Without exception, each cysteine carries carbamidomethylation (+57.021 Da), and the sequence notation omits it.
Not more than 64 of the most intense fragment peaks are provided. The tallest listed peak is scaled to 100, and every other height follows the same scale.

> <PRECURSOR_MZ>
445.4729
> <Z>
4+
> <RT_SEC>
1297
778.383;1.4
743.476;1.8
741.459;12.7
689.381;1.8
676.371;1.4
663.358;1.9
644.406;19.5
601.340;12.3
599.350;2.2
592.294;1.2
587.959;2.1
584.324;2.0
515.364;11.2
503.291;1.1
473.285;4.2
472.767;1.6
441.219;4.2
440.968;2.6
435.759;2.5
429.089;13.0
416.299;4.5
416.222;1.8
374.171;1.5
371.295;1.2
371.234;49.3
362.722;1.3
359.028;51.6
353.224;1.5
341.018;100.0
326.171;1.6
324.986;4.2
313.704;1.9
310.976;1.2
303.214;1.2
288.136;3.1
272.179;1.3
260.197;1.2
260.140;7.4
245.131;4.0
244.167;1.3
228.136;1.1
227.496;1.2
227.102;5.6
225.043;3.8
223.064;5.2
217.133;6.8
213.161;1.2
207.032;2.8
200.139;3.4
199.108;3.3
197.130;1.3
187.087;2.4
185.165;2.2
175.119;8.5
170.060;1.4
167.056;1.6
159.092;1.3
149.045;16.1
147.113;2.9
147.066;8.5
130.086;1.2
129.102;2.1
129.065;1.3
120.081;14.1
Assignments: 175.119 is y1, 416.222 is y6²⁺, 440.968 is precursor-H2O⁴⁺, 441.219 is precursor-NH3⁴⁺, 472.767 is y7²⁺
Shortlist:
1. QYREEELLREEER, probability 0.90
Error: +1.7 ppm | Cleavages seen: 3 of 12
Looks chimeric with: FPEVLKR, charge 2, m/z 444.77; its peaks: 303.214 is y2, 374.171 is b3, 416.299 is y3, 515.364 is y4, 644.406 is y5, 741.459 is y6

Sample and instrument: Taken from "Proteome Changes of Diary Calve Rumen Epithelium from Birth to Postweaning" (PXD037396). In terms of species, the sample is from Bos taurus. Sample conditions: strain: Holstein; material: rumen epithelium. Peptides were generated by digestion with trypsin. Spectra from Q Exactive HF, fragmentation method HCD.